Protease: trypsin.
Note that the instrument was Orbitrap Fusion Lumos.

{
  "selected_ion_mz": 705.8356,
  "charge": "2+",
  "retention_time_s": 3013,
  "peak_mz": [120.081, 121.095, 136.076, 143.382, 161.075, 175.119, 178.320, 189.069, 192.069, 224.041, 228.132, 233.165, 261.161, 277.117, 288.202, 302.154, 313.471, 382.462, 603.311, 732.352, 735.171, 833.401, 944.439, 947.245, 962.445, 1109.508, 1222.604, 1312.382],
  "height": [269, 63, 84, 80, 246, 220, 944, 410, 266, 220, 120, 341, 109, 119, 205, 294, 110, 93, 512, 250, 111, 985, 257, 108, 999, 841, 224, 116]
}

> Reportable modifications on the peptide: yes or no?
No modifications to list.

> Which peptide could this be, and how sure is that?
GMLFETEGEELR (very high, 99%)

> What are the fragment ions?
120.08 immonium F
161.08 a2
175.12 y1
189.07 b2
233.17 int LF-CO
261.16 int LF
277.12 int FE
288.20 y2
302.15 b3
603.31 y5
732.35 y6
833.40 y7
944.44 y8-H2O
962.45 y8
1109.51 y9
1222.60 y10